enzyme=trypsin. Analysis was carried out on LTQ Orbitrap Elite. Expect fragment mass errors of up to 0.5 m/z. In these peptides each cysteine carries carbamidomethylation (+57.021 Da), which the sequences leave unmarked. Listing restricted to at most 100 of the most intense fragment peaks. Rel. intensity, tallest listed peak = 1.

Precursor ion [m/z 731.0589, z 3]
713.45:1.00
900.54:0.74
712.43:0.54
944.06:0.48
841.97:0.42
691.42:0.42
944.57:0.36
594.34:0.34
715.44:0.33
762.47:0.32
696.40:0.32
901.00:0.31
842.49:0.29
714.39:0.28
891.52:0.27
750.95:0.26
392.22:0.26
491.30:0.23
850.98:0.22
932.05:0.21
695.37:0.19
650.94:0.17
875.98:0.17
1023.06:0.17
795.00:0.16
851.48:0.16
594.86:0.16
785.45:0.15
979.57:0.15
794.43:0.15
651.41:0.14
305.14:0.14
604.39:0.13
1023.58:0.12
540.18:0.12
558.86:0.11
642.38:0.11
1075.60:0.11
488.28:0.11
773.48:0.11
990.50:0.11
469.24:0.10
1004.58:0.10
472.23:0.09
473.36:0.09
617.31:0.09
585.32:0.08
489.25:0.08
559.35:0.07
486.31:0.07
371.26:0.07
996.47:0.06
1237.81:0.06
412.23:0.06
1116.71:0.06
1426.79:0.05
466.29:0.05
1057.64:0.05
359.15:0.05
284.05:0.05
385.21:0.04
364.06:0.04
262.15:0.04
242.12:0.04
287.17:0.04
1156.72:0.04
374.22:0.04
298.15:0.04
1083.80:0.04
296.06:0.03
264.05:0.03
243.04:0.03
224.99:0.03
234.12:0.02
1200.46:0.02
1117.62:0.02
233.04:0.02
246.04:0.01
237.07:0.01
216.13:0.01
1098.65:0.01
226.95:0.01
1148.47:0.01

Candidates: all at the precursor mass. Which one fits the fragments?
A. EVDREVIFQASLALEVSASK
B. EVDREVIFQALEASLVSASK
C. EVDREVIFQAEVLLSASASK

B. Series b and y, matched ions: 15 for A, 23 for B and 13 for C.

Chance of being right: 99%
Annotation: {"234.12": "y2 +SK", "305.14": "y3 +A", "392.22": "y4 +S", "491.30": "y5 +V", "604.39": "y6 +L", "691.42": "y7 +S", "762.47": "y8 +A", "891.52": "y9 +E", "1004.58": "y10 +L", "1075.60": "y11 +A", "1116.71": "b9", "558.86": "b9++", "594.34": "b10++ +A", "650.94": "b11++ +L", "715.44": "b12++ +E", "750.95": "b13++ +A", "794.43": "b14++ +S", "850.98": "b15++ +L", "900.54": "b16++ +V", "944.06": "b17++ +S", "979.57": "b18++ +A", "287.17": "y3-H2O", "374.22": "y4-H2O", "1057.64": "y11-H2O", "585.32": "b10-H2O++", "785.45": "b14-H2O++", "841.97": "b15-H2O++", "472.23": "a4", "1117.62": "b9 13C"}